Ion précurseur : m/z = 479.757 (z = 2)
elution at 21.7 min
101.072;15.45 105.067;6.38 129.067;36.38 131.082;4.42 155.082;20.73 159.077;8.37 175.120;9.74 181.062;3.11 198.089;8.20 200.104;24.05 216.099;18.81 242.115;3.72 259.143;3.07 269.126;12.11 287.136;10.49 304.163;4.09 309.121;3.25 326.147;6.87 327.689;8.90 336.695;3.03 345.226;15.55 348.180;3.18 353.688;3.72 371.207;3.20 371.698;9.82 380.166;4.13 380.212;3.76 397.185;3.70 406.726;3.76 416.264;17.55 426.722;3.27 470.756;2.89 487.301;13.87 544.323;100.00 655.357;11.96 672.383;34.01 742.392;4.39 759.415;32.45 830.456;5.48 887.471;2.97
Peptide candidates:
#1 AGASQGAAGLR, 0.99
Molecular formula: C38H67N15O14
Calculated monoisotopic mass: 957.4992 Da
Backbone bonds with an ion: 9 of 10
Fragment assignments: 175.120 [y1], 345.226 [y3], 416.264 [y4], 487.301 [y5], 544.323 [y6], 672.383 [y7], 336.695 [y7(2+)], 759.415 [y8], 380.212 [y8(2+)], 830.456 [y9], 887.471 [y10], 129.067 [b2], 200.104 [b3], 287.136 [b4], 655.357 [y7-NH3], 742.392 [y8-NH3], 371.207 [y8-H2O(2+)], 371.698 [y8-NH3(2+)], 406.726 [y9-H2O(2+)], 269.126 [b4-H2O], 397.185 [b5-H2O], 101.072 [a2], 259.143 [a4], 470.756 [precursor-H2O(2+)], 131.082 [internal AS-CO], 159.077 [internal AS], 198.089 [internal SQ-H2O], 216.099 [internal SQ]

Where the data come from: Digest: trypsin. Instrument = Q Exactive.